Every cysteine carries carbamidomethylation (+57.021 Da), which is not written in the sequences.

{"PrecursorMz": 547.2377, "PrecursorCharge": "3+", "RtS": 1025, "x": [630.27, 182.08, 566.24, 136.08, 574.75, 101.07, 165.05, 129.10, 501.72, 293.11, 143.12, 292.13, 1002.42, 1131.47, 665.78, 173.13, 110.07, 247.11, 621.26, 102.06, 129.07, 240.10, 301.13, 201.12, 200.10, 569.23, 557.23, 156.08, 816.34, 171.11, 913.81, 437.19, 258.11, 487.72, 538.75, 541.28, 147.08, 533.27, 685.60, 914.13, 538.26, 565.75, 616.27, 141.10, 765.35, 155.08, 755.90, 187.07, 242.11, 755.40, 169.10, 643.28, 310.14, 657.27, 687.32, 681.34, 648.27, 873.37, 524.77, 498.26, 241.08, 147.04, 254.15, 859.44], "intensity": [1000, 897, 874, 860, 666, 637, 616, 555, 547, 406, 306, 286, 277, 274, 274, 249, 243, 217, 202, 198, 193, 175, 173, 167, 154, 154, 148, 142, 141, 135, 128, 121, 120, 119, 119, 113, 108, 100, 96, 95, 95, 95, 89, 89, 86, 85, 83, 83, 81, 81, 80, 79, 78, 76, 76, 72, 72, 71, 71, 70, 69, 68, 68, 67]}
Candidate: YHRETEGEEQAQY
Est. probability: 99%
Elemental formula: C69H98N20O27
Monoisotopic mass: 1638.6910 Da
Intensity explained: 56%
Neutral mass: 1638.691 Da
Order taken from the database: Y1-H2, R3-T5, E6-G7
Interpreted peaks:
- y(1)+, 182.08
- y(2)+, 310.14
- b(2)+, 301.13
- b(5)+, 687.32
- b(7)++, 437.19
- b(8)+, 1002.42
- b(8)++, 501.72
- b(9)+, 1131.47
- b(9)++, 566.24
- b(10)++, 630.27
- b(11)++, 665.78
- y(2)-H2O+, 292.13
- y(2)-NH3+, 293.11
- b(9)-H2O++, 557.23
- b(11)-NH3++, 657.27
- int EG, 187.07
- int QA, 200.10
- int EQ-H2O, 240.10
- int EQ, 258.11
- Imm-Q, 101.07
- Imm-E, 102.06
- Imm-H, 110.07
- Imm-Y, 136.08

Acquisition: The specimen is from Homo sapiens. Sample details: material: prefrontal cortex, sarkosyl-insoluble filament extract; clinical group: FTLD-TDP type C; extract: sarkosyl-insoluble, chymotrypsin digest; fraction: 1. Cleavage enzyme: chymotrypsin. MS instrument: Q Exactive Plus | fragmentation: HCD.